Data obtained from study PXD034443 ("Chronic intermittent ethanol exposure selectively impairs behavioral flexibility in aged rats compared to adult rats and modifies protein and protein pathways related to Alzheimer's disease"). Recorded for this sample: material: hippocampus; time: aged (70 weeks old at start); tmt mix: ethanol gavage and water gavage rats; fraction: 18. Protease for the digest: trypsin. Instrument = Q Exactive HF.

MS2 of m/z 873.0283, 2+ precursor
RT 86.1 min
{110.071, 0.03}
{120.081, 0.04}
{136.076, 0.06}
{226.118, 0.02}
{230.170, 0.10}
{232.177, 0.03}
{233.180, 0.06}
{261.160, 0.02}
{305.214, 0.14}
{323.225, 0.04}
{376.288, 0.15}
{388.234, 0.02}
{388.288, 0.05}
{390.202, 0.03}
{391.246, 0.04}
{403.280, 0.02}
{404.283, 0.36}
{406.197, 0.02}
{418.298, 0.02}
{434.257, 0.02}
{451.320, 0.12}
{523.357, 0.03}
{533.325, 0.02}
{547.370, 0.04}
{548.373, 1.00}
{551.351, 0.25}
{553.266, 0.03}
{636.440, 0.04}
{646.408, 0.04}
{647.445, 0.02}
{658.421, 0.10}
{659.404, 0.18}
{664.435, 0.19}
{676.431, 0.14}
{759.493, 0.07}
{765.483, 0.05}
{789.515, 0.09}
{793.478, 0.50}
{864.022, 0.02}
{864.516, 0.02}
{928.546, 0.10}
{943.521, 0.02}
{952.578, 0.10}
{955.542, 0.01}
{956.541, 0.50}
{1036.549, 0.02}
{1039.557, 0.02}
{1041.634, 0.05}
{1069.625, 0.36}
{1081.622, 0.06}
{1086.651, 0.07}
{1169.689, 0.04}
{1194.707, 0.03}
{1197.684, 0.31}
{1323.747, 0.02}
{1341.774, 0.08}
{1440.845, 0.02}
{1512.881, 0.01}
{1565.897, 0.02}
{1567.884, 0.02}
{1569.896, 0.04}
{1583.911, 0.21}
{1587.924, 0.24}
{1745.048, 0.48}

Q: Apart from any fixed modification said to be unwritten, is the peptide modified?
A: Yes, the following: a TMTpro tag on the N-terminus and a TMTpro tag on K9.

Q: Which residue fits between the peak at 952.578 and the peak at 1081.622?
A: A gap of 129.044 fits glutamate (E), residue mass 129.043.

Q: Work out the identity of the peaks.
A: imm(F) = 120.081, imm(Y) = 136.076, internal QP = 226.118, internal FL = 261.160, intact tag = 305.214, a1 = 376.288, internal FLE = 390.202, b1 = 404.283, internal LEY = 406.197, y1 = 451.320, a2 = 523.357, y2 = 548.373, b2 = 551.351, internal FLEY = 553.266, a3 = 636.440, y3-H2O = 658.421, y3-NH3 = 659.404, b3 = 664.435, y3 = 676.431, a4 = 765.483, y4 = 789.515, b4 = 793.478, prec-H2O²⁺ = 864.022, prec-NH3²⁺ = 864.516, a5 = 928.546, y5 = 952.578, b5 = 956.541, a6 = 1041.634, b6 = 1069.625, y6 = 1081.622, a7 = 1169.689, y7 = 1194.707, b7 = 1197.684, y8 = 1341.774, prec = 1745.048

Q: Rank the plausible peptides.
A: [+304.2071]-VFLEYIQPK[+304.2071]
ID confidence: 0.99
Other possibilities: none

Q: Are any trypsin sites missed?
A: No, none.

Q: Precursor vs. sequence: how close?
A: The error is 0.0 ppm, given a calculated m/z of 873.0283.

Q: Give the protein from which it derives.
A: Ubiquitin conjugation factor E4 A (Ube4a, Q6P7A2), residues 309 to 317.

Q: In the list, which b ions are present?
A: b1, b2, b3, b4, b5, b6 and b7.